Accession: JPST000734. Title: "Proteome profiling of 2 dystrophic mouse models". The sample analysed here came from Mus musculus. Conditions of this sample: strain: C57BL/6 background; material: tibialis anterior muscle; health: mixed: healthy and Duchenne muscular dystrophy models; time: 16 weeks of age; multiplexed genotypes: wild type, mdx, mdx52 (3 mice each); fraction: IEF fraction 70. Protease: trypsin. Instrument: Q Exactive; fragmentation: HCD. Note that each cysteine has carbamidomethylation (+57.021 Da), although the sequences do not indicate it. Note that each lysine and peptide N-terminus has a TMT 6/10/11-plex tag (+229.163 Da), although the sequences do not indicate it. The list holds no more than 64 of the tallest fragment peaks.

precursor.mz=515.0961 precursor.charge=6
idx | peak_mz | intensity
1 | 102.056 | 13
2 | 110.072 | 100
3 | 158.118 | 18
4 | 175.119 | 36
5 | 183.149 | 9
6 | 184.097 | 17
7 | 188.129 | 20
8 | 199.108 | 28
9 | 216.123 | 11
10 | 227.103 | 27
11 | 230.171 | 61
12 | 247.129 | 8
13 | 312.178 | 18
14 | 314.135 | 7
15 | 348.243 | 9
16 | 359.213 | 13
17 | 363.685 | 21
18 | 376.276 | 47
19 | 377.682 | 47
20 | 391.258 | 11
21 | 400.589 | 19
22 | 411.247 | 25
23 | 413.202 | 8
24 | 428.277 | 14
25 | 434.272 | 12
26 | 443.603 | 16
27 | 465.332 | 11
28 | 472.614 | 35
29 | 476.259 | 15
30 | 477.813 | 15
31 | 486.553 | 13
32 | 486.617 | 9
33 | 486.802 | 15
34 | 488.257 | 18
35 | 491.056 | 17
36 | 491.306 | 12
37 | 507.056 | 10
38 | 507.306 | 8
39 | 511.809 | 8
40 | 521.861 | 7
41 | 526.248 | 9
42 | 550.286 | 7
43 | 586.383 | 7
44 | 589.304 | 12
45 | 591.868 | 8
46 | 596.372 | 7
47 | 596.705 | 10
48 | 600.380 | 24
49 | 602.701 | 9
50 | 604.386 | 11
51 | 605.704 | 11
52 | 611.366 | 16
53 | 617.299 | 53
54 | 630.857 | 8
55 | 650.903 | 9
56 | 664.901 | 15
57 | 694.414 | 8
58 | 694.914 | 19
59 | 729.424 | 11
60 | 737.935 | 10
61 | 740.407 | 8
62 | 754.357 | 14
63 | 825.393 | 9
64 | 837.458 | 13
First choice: EEEHAPEPIVHREEEHAPESIVHR
Confidence: very high
Formula: C130[13C]4H206N39[15N]O44 | Backbone bonds with an ion: 12 of 23 | Protein match: Cardiomyopathy-associated protein 5 (Cmya5, E9QLJ0) | Taxon: Mus musculus | Observed mass: 3084.533 Da | Order taken from the database: P6-E7, P8-A17, S20-I21
Interpreted peaks:
- y1, 175.119
- y2, 312.178
- y3, 411.247
- y5, 611.366
- y6, 740.407
- y7, 837.458
- b1, 359.213
- b2, 488.257
- b3, 617.299
- b4, 754.357
- b4 2+, 377.682
- b5, 825.393
- b5 2+, 413.202
- b7 2+, 526.248
- y4-NH3, 507.306
- a3, 589.304
- PES internal, 314.135
- E immonium, 102.056
- H immonium, 110.072
- cleaved tag, 230.171